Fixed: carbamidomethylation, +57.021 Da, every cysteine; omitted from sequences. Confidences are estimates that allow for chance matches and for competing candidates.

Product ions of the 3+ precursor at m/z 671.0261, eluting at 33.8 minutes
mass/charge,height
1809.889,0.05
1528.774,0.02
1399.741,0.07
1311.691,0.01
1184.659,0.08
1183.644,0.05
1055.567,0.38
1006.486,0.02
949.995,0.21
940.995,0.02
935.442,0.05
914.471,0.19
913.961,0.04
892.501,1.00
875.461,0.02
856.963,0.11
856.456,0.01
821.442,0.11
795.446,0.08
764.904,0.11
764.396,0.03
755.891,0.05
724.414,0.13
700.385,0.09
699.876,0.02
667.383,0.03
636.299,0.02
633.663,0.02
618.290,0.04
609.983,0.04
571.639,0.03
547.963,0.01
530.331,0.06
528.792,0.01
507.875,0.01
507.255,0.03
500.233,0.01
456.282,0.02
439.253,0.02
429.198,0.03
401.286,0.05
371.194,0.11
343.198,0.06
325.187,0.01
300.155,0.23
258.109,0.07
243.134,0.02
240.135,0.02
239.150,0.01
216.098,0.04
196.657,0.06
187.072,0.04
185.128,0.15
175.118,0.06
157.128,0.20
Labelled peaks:
m/z 175.118: y1
m/z 185.128: b2
m/z 187.072: internal AD
m/z 216.098: internal SQ
m/z 243.134: internal LE
m/z 258.109: internal ADA
m/z 300.155: b3
m/z 325.187: y5-H2O 2+
m/z 343.198: a4
m/z 371.194: b4
m/z 401.286: y3
m/z 429.198: internal DALE
m/z 507.255: internal SQKY
m/z 530.331: y4
m/z 667.383: y5
m/z 699.876: y12 2+
m/z 724.414: y6
m/z 755.891: y13-NH3 2+
m/z 764.396: y13 2+
m/z 795.446: y7
m/z 856.456: y15 2+
m/z 875.461: y8-NH3
m/z 892.501: y8
m/z 913.961: y16 2+
m/z 940.995: y17-NH3 2+
m/z 1055.567: y9
m/z 1183.644: y10
m/z 1311.691: y11
m/z 1809.889: y16-NH3
Top candidate: IADALESQKYPAGHEIIR
P(correct): 99%
Modifications: none; Calculated monoisotopic mass: 2010.0534 Da; Explained intensity: 64%; Protein: cAMP-dependent protein kinase regulatory subunit (SMACR_03233, A0A8S9A2G6); Neutral mass: 2010.056 Da

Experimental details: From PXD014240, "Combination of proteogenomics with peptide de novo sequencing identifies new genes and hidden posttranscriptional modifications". Source species: Sordaria macrospora. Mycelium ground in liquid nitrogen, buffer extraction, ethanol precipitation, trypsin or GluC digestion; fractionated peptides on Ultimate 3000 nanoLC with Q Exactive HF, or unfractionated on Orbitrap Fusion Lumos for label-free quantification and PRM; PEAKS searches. Experimental condition: strain: R19027 (wild type); genotype: wild type; genome: PRJNA391581; material: mycelium; time: 7 days; medium: BMM liquid medium; method: trypsin digestion, pH 8. The protease used was trypsin.